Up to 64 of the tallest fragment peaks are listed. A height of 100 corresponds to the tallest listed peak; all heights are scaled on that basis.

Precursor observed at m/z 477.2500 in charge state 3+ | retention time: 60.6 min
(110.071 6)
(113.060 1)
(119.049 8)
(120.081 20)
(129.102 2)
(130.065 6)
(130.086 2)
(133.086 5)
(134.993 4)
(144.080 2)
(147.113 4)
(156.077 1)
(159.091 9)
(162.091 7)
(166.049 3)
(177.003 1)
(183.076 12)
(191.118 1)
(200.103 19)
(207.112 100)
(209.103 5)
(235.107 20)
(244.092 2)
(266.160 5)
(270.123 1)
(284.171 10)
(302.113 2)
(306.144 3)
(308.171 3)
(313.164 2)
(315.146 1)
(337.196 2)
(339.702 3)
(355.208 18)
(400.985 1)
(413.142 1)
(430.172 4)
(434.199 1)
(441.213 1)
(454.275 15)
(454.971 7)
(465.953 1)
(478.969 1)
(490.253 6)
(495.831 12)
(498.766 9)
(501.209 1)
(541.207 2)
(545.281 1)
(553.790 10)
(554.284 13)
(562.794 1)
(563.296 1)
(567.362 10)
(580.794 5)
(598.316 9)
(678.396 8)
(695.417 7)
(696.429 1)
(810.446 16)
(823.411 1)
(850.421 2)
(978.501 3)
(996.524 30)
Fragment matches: y1 +K 147.113, y2 +H 284.171, y3 +A 355.208, y4 +V 454.275, y5 +L 567.362, y6 +Q 695.417, y7 +D 810.446, y8 +W 996.524, y8^2 498.766, y9^2 +Q 562.794, y10^2 +A 598.316, b2 +SF 235.107, b3 +A 306.144, b4 +Q 434.199, y1-H2O 129.102, y1-NH3 130.086, y2-H2O 266.160, y3-H2O 337.196, y6-NH3 678.396, y6-NH3^2 339.702, y8-NH3^2 490.253, y9-H2O^2 553.790, y9-NH3^2 554.284, a2 207.112, internal AQ 200.103, internal AH 209.103, internal DQ 244.092, internal WD 302.113, internal VAH 308.171, internal QW 315.146, internal QWD 430.172, internal AQWD 501.209, H immonium 110.071, F immonium 120.081, W immonium 159.091, y9^2 iso1 563.296
Peptide call: SFAQWDQLVAHK
Reliability: probable, 90%
Alternatives: none in contention
PTMs: none; Elemental formula: C66H96N18O18; Monoisotopic mass: 1428.7150 Da; Precursor mass error: +9.2 ppm; Backbone bonds with an ion: 10 of 11; Protein: DNA-binding protein REPIN1 (REPIN1, Q9BWE0); Protein's organism: Homo sapiens

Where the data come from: Species sampled: Homo sapiens. Proteins were digested with trypsin. Fragmentation method: HCD.